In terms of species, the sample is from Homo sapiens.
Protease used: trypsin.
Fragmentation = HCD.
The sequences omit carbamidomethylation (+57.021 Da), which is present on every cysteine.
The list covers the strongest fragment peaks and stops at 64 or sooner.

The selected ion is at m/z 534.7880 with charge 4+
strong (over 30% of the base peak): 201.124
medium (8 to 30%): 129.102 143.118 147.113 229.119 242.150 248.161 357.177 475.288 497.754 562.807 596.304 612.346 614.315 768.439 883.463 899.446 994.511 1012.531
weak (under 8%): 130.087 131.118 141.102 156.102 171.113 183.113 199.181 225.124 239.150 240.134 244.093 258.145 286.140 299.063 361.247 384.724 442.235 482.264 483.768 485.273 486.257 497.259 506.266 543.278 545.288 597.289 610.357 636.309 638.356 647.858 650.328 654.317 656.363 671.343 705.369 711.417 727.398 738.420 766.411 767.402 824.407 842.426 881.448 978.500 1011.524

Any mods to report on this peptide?
No, none.

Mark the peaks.
147.113 y1+ +K
248.161 y2+ +T
361.247 y3+ +I
475.288 y4+ +N
612.346 y5+ +H
711.417 y6+ +V
768.439 y7+ +G
384.724 y7++
883.463 y8+ +D
442.235 y8++
1011.524 y9+ +Q
506.266 y9++
562.807 y10++ +I
647.858 y12++ +GI
705.369 y13++ +D
229.119 b2+ +DL
357.177 b3+ +Q
485.273 b4+ +K
614.315 b5+ +E
727.398 b6+ +L
842.426 b7+ +D
899.446 b8+ +G
1012.531 b9+ +I
129.102 y1-H2O+
130.087 y1-NH3+
497.259 y9-H2O++
596.304 b5-H2O+
597.289 b5-NH3+
201.124 a2+
143.118 GI-CO internal
171.113 GI internal
240.134 KE-H2O internal
242.150 LQ internal
244.093 QD internal
258.145 KE internal
286.140 LDG internal
486.257 KELD internal

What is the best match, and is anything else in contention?
DLQKELDGIIQDGVHNITK - 0.99

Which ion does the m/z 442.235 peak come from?
Ion: y8++. m/z: 442.235. Corresponds to the last 8 residues (DGVHNITK), charge 2+.

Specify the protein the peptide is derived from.
ATP-dependent RNA helicase SUPV3L1, mitochondrial (SUPV3L1, Q8IYB8), residues 657 to 675.

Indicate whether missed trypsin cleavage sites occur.
1 missed, following K4.

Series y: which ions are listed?
y1, y2, y3, y4, y5, y6, y7, y8, y9, y10, y12 and y13.